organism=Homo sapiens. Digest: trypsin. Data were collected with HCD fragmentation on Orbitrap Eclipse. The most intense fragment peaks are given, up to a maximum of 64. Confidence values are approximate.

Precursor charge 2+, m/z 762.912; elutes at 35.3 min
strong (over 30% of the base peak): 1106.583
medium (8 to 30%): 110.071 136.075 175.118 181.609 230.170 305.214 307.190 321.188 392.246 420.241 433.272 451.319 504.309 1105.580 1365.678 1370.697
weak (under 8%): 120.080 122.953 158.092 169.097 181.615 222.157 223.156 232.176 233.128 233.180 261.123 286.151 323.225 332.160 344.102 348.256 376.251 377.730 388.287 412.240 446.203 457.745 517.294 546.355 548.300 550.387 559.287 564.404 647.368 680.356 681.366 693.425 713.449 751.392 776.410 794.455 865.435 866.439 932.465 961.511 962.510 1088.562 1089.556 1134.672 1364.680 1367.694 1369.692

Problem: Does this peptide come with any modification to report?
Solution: Yes. To report: a TMTpro tag on the N-terminus.

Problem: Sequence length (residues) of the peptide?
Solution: The peptide is 10 residues long.

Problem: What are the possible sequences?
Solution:
1. [+304.2071]-DPYANLMLQR (prob. 98%)

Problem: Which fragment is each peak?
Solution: 136.075 [Y immonium] | 158.092 [y1-NH3] | 175.118 [y1] | 286.151 [y2-NH3] | 305.214 [cleaved tag] | 332.160 [internal PYA] | 392.246 [a1] | 420.241 [b1] | 446.203 [internal PYAN] | 517.294 [b2] | 559.287 [internal PYANL] | 680.356 [b3] | 751.392 [b4] | 865.435 [b5] | 1088.562 [y9-NH3] | 1089.556 [y9-NH3 isotope] | 1105.580 [y9]

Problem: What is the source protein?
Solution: Protein PAT1 homolog 1 (PATL1, Q86TB9), residues 399 to 408.